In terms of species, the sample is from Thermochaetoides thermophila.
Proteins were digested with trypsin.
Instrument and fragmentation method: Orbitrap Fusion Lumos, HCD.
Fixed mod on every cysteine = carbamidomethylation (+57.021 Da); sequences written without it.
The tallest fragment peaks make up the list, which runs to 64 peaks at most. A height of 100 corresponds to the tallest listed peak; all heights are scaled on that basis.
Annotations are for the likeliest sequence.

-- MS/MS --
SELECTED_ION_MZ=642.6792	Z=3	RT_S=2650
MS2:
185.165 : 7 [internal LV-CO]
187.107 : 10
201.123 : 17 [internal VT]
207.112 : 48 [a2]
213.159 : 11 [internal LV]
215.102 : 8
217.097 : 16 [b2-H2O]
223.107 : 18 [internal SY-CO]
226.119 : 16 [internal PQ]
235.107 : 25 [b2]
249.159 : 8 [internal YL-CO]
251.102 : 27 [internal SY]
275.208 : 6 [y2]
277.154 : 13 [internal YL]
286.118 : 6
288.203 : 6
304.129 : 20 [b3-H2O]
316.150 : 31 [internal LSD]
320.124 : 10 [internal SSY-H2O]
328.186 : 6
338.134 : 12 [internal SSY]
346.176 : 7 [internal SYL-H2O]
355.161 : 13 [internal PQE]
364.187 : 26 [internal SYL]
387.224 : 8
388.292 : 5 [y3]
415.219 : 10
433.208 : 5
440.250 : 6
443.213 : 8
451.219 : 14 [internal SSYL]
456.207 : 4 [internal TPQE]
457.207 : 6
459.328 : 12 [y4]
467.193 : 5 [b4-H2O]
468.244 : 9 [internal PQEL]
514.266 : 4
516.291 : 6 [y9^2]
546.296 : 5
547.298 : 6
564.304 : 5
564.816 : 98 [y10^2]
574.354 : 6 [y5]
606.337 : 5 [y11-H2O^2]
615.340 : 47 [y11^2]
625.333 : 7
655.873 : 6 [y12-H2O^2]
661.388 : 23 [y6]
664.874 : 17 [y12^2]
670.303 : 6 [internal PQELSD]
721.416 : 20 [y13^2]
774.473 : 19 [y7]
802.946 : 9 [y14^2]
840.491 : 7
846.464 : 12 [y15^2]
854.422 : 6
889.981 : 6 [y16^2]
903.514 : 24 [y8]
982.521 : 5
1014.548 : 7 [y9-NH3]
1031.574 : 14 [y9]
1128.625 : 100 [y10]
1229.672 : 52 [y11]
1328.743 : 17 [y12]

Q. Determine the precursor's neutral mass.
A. 1925.016 Da [(m/z − 1.00728) × 3].

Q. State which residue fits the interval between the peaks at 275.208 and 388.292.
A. The interval measures 113.084 and matches leucine or isoleucine (L/I), residue mass 113.084.

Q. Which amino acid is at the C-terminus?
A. That is lysine (K).

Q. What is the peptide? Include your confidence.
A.
- FSSYLVTPQELSDALKK (confidence 99%)

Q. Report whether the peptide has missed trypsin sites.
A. Yes, 1; the enzyme did not cut after K16.

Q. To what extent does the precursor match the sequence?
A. Using the theoretical m/z of 642.6788, one obtains an error of +0.6 ppm.